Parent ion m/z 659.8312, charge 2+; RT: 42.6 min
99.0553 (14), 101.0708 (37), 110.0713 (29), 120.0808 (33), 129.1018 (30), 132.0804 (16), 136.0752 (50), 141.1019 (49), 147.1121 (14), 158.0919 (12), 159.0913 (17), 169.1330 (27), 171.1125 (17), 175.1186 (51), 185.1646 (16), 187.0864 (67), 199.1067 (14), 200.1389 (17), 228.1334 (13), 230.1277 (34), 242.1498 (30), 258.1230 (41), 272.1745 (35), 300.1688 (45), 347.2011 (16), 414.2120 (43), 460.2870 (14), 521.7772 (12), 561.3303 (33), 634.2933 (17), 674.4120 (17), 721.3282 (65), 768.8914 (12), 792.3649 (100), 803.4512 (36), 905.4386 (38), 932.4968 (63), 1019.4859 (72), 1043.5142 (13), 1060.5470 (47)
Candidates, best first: {"LWNIASGEC(cam)LR": "99%"}
PTMs: carbamidomethylation on C9
Theoretical neutral mass: 1317.6500 Da
Precursor error: -1.6 ppm
Matched intensity: 38%
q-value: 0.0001
Observed mass: 1317.648 Da
Order taken from the database: L1-W2, G7-L10
Identified fragments: 175.1186 [y1 +R] | 634.2933 [y5] | 721.3282 [y6 +S] | 792.3649 [y7 +A] | 905.4386 [y8 +I] | 1019.4859 [y9 +N] | 300.1688 [b2 +LW] | 414.2120 [b3 +N] | 158.0919 [y1-NH3] | 272.1745 [a2] | 159.0913 [Imm-W]

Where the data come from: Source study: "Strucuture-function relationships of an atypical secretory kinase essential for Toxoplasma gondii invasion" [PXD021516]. Source organism: Toxoplasma gondii GT1. The digestion used trypsin. The peptides were measured on Q Exactive Plus.